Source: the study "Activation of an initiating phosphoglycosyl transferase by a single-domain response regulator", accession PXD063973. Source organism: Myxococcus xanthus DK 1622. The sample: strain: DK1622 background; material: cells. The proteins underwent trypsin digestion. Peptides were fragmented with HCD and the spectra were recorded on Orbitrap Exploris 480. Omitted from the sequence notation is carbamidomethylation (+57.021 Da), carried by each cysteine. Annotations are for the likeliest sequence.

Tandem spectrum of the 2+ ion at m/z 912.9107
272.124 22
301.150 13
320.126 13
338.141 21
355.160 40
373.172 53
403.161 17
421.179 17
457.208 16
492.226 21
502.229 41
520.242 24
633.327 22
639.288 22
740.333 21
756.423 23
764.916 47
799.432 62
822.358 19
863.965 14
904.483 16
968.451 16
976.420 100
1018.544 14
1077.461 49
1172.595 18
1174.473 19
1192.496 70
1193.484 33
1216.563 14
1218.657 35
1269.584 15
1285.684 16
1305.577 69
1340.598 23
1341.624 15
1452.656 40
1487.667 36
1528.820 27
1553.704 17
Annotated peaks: 338.141 is y(3) | 822.358 is y(7) | 976.420 is y(9) | 1077.461 is y(10) | 1192.496 is y(11) | 1305.577 is y(12) | 1452.656 is y(13) | 1553.704 is y(14) | 272.124 is b(3) | 373.172 is b(4) | 520.242 is b(5) | 633.327 is b(6) | 1269.584 is b(12) | 1340.598 is b(13) | 1487.667 is b(14) | 320.126 is y(3)-H2O | 1174.473 is y(11)-H2O | 355.160 is b(4)-H2O | 502.229 is b(5)-H2O | 639.288 is int. PGHEAF
Best candidate: GDVTFLDTPGHEAFTSM
Reliability: near certain, 99%
Lower-ranked matches: none found
Molecular formula: C80H117N19O28S; Calculated mass: 1823.8036 Da; Precursor mass error: +1.8 ppm; Share of listed intensity explained: 61%; Bond coverage: 10 of 16; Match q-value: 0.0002; Organism: Myxococcus xanthus; Termini: one end was not made by the enzyme; Stretches of unproven order: G1-V3, P9-G10, H11-E12, T15-M17